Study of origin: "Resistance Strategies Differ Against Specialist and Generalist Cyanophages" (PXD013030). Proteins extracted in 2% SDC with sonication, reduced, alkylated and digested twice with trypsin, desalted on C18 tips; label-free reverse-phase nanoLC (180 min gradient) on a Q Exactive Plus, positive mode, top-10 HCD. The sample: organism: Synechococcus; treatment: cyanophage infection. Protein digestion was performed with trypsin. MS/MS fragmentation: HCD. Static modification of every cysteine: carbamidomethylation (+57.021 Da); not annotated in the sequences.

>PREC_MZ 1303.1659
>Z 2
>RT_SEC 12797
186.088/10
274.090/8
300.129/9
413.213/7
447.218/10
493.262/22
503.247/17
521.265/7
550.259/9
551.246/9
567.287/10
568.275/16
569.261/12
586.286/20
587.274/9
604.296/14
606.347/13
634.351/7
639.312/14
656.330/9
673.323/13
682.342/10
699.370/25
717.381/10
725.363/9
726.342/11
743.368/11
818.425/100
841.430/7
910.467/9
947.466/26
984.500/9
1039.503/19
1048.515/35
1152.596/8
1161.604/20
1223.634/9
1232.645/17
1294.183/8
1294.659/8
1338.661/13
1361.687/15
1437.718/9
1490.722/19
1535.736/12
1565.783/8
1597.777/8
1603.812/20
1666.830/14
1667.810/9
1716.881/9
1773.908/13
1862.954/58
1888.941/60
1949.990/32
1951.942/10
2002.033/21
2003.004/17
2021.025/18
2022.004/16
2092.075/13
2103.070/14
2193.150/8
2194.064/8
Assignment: SSTNLTIN(+0.98)GLLEEALTEPDIGTTSK (near certain, 99%)
Chemical formula: C110H185N27O45 | Precursor error: +5.9 ppm | Neutral mass: 2604.317 Da | Residues whose order the peaks leave open: S1-L5, P18-D19, G21-K25
Explained peaks: 818.43 y8 | 1888.94 y18 | 1048.52 y10 | 947.47 y9 | 699.37 b7-H2O | 493.26 y5 | 2002.03 y19 | 1603.81 y15 | 1161.60 y11 | 586.29 b6-H2O | 1490.72 y14 | 1232.65 y12 | 503.25 b5 | 1361.69 y13 | 2103.07 y20 | 604.30 b6 | 606.35 y6 | 1773.91 y17 | 717.38 b7 | 587.27 b6-NH3 | 1716.88 y16 | 984.50 b10-H2O | 1294.66 p-NH3²⁺